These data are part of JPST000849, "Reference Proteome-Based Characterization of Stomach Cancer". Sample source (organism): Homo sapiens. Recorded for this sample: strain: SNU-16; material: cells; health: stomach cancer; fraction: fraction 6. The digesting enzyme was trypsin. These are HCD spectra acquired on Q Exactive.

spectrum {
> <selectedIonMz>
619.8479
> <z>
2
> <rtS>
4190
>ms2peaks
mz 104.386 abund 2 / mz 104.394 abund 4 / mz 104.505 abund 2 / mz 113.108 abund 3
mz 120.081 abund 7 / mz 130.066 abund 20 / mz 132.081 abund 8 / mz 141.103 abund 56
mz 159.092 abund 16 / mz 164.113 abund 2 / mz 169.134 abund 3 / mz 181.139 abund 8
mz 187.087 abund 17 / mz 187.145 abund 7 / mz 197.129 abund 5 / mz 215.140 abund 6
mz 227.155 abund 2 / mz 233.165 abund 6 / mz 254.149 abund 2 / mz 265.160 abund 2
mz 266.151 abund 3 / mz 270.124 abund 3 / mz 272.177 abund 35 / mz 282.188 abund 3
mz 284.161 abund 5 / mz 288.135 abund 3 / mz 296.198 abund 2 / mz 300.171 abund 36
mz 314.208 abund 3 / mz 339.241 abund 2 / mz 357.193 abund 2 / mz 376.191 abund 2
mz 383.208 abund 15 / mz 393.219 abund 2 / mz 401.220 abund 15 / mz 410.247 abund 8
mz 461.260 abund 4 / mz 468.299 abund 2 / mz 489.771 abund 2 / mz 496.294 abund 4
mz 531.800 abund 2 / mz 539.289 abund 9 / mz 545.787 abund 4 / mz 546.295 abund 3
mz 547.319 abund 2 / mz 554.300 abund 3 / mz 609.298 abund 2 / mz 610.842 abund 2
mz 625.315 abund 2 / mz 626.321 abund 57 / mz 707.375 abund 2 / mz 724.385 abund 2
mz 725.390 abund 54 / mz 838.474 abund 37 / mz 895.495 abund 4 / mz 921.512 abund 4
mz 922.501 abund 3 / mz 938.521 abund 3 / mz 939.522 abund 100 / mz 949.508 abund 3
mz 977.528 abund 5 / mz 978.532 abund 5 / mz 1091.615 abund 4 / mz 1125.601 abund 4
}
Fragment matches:
| m/z | ion |
|---|---|
| 181.139 | y1+ |
| 282.188 | y2+ |
| 410.247 | y3+ |
| 539.289 | y4+ |
| 626.321 | y5+ |
| 725.390 | y6+ |
| 838.474 | y7+ |
| 939.522 | y8+ |
| 1125.601 | y9+ |
| 300.171 | b2+ |
| 401.220 | b3+ |
| 164.113 | y1-NH3+ |
| 265.160 | y2-NH3+ |
| 393.219 | y3-NH3+ |
| 609.298 | y5-NH3+ |
| 707.375 | y6-H2O+ |
| 921.512 | y8-H2O+ |
| 922.501 | y8-NH3+ |
| 461.260 | y8-H2O++ |
| 554.300 | y9-H2O++ |
| 383.208 | b3-H2O+ |
| 496.294 | b4-H2O+ |
| 272.177 | a2+ |
| 610.842 | prec-H2O++ |
| 187.145 | internal-TL-CO |
| 197.129 | internal-TL-H2O |
| 215.140 | internal-TL |
| 270.124 | internal-WT-H2O |
| 288.135 | internal-WT |
| 296.198 | internal-TLV-H2O |
| 314.208 | internal-TLV |
| 159.092 | immonium W |
Sequence: LWTLVSEQTR[+6.0201]
How sure: very high
PTMs: a heavy SILAC label on R10
Formula: C49[13C]6H89N15O17
Error: +4.1 ppm
Share of listed intensity explained: 71%
Bonds covered: 9 of 9
From protein: Large ribosomal subunit protein uL15 (RPL27A, P46776)
Protein's organism: Homo sapiens
Measured neutral mass: 1237.681 Da
Stretches of unproven order: none